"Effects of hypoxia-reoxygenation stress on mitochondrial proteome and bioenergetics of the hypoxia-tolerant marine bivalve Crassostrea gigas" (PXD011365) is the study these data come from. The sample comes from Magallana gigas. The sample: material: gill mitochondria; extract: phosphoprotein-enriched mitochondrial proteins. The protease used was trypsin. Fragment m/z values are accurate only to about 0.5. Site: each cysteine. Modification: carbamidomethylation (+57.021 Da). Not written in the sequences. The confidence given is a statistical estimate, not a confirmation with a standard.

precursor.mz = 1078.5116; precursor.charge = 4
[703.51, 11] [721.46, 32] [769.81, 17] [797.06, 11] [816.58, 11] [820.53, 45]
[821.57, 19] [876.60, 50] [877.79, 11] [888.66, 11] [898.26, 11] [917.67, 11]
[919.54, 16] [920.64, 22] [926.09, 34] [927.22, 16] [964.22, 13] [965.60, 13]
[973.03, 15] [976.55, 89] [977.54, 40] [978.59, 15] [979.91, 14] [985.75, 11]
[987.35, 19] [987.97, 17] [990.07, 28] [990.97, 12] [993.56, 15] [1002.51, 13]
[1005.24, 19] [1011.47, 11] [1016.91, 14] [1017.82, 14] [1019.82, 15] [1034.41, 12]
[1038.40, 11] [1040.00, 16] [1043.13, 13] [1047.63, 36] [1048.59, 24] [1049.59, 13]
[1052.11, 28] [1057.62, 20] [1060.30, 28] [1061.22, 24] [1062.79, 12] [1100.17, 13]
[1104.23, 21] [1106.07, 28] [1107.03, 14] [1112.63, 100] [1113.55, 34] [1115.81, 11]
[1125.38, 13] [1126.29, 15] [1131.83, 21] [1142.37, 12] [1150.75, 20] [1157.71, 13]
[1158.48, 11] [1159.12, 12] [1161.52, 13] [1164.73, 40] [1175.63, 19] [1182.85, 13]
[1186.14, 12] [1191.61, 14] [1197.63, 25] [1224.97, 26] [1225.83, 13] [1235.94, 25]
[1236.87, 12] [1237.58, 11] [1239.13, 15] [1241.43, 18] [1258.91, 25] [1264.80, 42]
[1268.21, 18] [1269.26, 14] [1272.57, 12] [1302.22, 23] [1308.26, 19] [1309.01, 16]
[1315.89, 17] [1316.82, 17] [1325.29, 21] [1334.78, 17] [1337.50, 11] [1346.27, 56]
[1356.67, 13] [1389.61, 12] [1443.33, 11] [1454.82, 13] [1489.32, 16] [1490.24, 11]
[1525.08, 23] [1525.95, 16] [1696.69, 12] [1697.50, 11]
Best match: HTHDNIDTAADNTMDVVQDLLQSLEEAASQAGVVNSMIEK picked at isotope +1 [35%]; alternatively HTHDNIDTAADN[Deamidated]TMDVVQDLLQSLEEAASQAGVVNSMIEK [25%]; alternatively HTHDN[Deamidated]IDTAADNTMDVVQDLLQSLEEAASQAGVVNSMIEK [15%]; alternatively HTHDNIDTAADNTMDVVQDLLQ[Deamidated]SLEEAASQAGVVNSMIEK [5%]
Neutral mass: 4310.017 Da (M+1 peak)
Peak annotations (top candidate):
mz,ion
1112.63,b31(3+)
976.55,y9
876.60,b16(2+)
820.53,y7
977.54,y9 iso1
1047.63,y10
926.09,b17(2+)
721.46,y6
990.07,b18(2+)
1224.97,b22(2+)
1048.59,y10 iso1
1525.08,b28(2+)
1104.23,b20(2+)
821.57,y7 iso1
1175.63,y11
1268.21,b23(2+)
1489.32,b27(2+)
919.54,y8
1191.61,b11
1389.61,b13-NH3 or b25(2+)
1696.69,b32(2+)